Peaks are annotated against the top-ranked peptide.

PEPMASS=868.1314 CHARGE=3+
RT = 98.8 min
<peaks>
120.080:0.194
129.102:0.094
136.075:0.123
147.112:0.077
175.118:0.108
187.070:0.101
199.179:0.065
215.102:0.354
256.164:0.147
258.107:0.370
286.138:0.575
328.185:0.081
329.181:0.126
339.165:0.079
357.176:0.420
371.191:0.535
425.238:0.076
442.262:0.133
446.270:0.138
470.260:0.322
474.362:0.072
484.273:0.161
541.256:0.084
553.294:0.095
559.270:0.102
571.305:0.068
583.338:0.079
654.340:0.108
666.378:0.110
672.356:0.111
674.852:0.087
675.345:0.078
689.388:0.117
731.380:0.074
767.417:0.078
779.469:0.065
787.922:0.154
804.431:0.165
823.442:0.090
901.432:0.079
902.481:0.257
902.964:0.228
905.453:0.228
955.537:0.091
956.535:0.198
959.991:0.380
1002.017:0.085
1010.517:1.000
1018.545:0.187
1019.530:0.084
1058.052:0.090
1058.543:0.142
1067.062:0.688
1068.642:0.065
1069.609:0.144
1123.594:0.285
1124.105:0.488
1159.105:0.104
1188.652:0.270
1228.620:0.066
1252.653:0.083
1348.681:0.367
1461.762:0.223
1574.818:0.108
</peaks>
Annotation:
| m/z | ion |
|---|---|
| 1010.52 | y(19)^2 |
| 1067.06 | y(20)^2 |
| 286.14 | b(3) |
| 371.19 | int. DAAL |
| 357.18 | b(4) |
| 959.99 | y(18)^2 |
| 258.11 | int. DAA |
| 1348.68 | y(12) |
| 215.10 | b(2) |
| 470.26 | b(5) |
| 1123.59 | y(21)^2 |
| 1188.65 | y(11) |
| 902.48 | y(17)^2 |
| 905.45 | y(8) |
| 1461.76 | y(13) |
| 1018.55 | y(9) |
| 804.43 | y(7) |
| 787.92 | y(14)^2 |
| 256.16 | int. AAL |
| 1058.54 | y(20)-NH3^2 |
| 446.27 | y(4) |
| 442.26 | a(5) |
| 329.18 | a(4) |
| 689.39 | y(6) |
| 672.36 | y(6)-NH3 |
| 666.38 | b(7)-H2O |
| 1574.82 | y(14) |
| 175.12 | y(1) |
| 1159.11 | y(22)^2 |
| 187.07 | int. DA |
| 1058.05 | y(20)-H2O^2 |
| 823.44 | y(15)^2 |
| 674.85 | y(12)^2 |
| 1002.02 | y(19)-NH3^2 |
| 583.34 | b(6) |
| 339.17 | b(4)-H2O |
| 731.38 | y(13)^2 |
Plausible peptides:
1) VDAALLTDASALLC[+57.0215]GIITDKDVATR (confidence 0.99)
Modified residues: carbamidomethylation on C14 | Molecular formula: C111H192N30O39S | Mass error: +1.5 ppm | Intensity explained: 74% | Bond coverage: 18 of 24 | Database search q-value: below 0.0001 | Order not fixed by the main ion series: V1-D2, A9-S10, G15-I16, K20-D21, V22-T24

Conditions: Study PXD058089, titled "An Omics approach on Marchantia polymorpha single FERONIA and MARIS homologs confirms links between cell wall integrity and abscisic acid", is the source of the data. Sample: Marchantia polymorpha. Recorded for this sample: run type: fraction series; material: thallus with rhizoids; pooled conditions: Tak-1, Tak-2, Mpfer-1, Mpmri-1; extract: strong cation exchange fractionation; fraction: SCX fraction 8. Digest: trypsin. The peptide ions were fragmented by HCD; the mass spectrometer was Q Exactive Plus.